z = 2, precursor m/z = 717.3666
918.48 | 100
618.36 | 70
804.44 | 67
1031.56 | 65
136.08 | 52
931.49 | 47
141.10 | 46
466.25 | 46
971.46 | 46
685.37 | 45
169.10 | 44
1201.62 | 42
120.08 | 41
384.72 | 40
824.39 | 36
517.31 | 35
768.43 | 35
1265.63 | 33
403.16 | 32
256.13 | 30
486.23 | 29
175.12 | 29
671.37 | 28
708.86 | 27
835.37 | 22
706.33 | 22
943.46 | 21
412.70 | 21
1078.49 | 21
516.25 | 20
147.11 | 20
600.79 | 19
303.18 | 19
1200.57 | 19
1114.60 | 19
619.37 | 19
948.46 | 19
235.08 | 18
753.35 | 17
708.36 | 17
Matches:
1) PASM[Oxidation]LNWTTLQR (99%)
Molecular formula: C62H100N18O19S; Monoisotopic mass: 1432.7133 Da; Mass error: +3.7 ppm; Intensity explained: 52%; Neutral mass: 1432.719 Da; Order taken from the database: P1-A2, T9-L10
Fragment matches: 141.10 = a2, 169.10 = b2, 175.12 = y1, 235.08 = SM[Oxidation] internal, 256.13 = b3, 303.18 = y2, 403.16 = b4, 516.25 = b5, 517.31 = y4, 618.36 = y5, 685.37 = precursor-CH4SO++, 708.36 = precursor-H2O++, 708.86 = precursor-NH3++, 804.44 = y6, 918.48 = y7, 1031.56 = y8, 1114.60 = y9-CH4SO, 1265.63 = y10

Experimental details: Taxon: Homo sapiens. Protein cleavage by trypsin. Fragmentation = HCD.